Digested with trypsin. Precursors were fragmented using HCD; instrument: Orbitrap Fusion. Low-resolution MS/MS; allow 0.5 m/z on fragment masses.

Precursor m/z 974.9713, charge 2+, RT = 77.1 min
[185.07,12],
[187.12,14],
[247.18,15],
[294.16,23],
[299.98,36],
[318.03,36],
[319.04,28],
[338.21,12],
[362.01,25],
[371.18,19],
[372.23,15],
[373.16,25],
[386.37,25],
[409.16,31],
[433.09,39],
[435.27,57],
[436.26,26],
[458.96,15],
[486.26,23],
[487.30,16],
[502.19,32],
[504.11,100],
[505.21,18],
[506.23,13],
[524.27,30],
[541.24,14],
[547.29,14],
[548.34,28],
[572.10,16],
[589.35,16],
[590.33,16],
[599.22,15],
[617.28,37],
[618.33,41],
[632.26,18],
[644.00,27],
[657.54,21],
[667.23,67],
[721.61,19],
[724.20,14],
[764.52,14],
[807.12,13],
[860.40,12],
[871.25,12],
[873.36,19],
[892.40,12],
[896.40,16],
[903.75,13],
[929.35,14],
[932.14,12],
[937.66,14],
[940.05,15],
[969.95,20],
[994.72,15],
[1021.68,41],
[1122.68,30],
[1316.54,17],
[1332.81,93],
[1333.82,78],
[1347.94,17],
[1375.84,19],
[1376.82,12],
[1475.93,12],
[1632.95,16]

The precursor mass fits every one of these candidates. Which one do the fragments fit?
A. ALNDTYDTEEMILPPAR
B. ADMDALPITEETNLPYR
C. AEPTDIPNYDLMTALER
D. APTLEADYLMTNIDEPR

Selected: B, ADMDALPITEETNLPYR.

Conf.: 99%
Fragment annotation: b5 = 504.11, y11 = 1332.81, y11 iso1 = 1333.82, y11^2+ = 667.23, y3 = 435.27, y8 = 1021.68, y10^2+ = 618.33, b4 = 433.09, b6 = 617.28, b3 = 318.03, b3-18 = 299.98, y9 = 1122.68, y4 = 548.34, b5-18 = 486.26, b5 iso1 = 505.21, a6 = 589.35, b6-18 = 599.22, b2 = 187.12, y2 = 338.21, y7 = 892.40